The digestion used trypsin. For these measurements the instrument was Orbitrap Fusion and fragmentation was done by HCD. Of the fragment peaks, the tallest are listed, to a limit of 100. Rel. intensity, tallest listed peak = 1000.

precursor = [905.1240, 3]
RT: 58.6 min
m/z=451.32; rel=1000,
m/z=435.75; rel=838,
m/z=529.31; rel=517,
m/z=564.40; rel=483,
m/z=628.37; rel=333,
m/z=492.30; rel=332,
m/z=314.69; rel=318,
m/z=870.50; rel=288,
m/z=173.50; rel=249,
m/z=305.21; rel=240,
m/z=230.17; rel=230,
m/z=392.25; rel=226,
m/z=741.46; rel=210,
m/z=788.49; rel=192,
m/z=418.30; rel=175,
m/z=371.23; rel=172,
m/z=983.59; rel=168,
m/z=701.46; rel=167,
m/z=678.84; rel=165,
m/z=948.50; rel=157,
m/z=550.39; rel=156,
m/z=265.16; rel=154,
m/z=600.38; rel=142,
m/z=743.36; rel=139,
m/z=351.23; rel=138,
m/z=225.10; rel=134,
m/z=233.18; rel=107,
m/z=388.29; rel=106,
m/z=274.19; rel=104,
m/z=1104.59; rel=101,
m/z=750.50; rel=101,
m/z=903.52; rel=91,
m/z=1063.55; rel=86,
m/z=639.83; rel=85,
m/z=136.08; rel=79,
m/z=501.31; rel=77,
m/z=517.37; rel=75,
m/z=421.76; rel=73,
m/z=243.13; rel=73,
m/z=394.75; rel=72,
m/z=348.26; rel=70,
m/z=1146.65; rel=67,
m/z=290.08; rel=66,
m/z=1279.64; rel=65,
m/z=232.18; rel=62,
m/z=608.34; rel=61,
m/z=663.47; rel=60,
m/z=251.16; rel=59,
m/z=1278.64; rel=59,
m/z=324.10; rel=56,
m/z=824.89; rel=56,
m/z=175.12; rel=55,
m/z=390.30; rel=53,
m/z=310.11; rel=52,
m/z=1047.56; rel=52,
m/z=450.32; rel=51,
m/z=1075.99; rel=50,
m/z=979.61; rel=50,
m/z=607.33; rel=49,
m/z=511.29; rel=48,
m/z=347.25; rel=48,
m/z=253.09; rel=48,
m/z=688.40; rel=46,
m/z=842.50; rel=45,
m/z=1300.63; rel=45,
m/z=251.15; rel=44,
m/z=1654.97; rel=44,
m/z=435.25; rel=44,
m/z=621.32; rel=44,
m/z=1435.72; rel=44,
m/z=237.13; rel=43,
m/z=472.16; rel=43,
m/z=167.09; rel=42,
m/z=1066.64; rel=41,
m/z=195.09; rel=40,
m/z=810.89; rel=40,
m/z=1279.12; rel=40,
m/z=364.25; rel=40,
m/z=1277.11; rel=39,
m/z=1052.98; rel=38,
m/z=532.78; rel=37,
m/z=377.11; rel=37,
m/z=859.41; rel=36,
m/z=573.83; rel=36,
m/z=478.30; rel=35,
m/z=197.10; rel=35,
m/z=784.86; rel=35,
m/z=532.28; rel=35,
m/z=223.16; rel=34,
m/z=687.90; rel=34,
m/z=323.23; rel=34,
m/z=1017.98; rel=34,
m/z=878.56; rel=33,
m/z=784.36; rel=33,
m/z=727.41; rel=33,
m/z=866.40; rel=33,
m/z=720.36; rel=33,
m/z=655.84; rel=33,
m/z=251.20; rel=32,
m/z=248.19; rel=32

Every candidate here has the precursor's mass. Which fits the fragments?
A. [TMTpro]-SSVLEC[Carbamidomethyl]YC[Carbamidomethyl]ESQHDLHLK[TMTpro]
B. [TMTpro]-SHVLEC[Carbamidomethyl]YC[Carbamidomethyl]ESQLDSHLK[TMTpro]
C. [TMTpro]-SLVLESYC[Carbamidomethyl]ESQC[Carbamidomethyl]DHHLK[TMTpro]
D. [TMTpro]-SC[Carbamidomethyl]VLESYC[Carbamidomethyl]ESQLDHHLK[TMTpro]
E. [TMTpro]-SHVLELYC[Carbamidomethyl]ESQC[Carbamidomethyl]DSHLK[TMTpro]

(E)
Matching b and y ions: 6 for A, 16 for B, 6 for C, 6 for D and 26 for E.

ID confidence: very high
Peak annotations: y1 = 451.32, y2 = 564.40, y3 = 701.46, y3++ = 351.23, y4 = 788.49, y4++ = 394.75, y5 = 903.52, y6 = 1063.55, y6++ = 532.28, y8 = 1278.64, y8++ = 639.83, y10++ = 784.36, b1 = 392.25, b2 = 529.31, b2++ = 265.16, b3 = 628.37, b3++ = 314.69, b4 = 741.46, b4++ = 371.23, b5 = 870.50, b5++ = 435.75, b6 = 983.59, b6++ = 492.30, b7 = 1146.65, b7++ = 573.83, b9 = 1435.72, b2-H2O = 511.29, a1 = 364.25, a2 = 501.31, a3 = 600.38, a5 = 842.50, int. SH-CO = 197.10, int. HL-CO = 223.16, int. SH = 225.10, int. HV = 237.13, int. LE = 243.13, int. HL = 251.15, int. C[Carbamidomethyl]E = 290.08, int. YC[Carbamidomethyl] = 324.10, int. C[Carbamidomethyl]ES = 377.11, immonium Y = 136.08, cleaved tag = 305.21, y6++ isotope = 532.78, y10++ isotope = 784.86, y8 isotope = 1279.64